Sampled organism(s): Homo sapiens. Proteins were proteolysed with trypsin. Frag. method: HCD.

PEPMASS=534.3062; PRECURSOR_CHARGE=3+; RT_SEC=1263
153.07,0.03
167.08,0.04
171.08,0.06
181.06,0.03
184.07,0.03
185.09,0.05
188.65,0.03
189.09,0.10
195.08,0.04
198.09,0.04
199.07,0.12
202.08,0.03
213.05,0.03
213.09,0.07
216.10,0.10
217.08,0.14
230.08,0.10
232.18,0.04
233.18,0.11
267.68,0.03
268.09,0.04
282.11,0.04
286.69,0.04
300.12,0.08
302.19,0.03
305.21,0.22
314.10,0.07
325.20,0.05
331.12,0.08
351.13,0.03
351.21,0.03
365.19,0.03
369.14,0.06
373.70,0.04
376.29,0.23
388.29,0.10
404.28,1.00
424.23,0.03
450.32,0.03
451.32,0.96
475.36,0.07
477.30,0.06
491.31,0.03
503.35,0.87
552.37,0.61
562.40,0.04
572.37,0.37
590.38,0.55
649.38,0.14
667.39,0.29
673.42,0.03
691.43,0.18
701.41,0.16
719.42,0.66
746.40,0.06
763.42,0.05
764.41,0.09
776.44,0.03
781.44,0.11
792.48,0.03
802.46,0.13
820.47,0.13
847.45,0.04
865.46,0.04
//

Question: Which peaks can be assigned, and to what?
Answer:
SE-CO internal: 189.09
TN-H2O internal: 198.09
SE-H2O internal: 199.07
ND-CO internal: 202.08
TN internal: 216.10
SE internal: 217.08
ND internal: 230.08
y2-H2O++: 267.68
tag ion: 305.21
y3-H2O++: 325.20
TND internal: 331.12
a1: 376.29
b1: 404.28
y1: 451.32
a2: 475.36
b2: 503.35
y2: 552.37
b3-H2O: 572.37
b3: 590.38
y3-H2O: 649.38
y3: 667.39
a4: 691.43
b4-H2O: 701.41
b4: 719.42
y4-H2O: 763.42
y4-NH3: 764.41
y4: 781.44
a5: 792.48
b5-H2O: 802.46
b5: 820.47
y5-NH3: 865.46

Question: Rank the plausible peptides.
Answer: (+304.21)-VVSETNDTK(+304.21)
Probability correct: 99%

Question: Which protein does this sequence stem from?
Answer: Keratin, type I cytoskeletal 18 (KRT18, P05783), residues 418 to 426.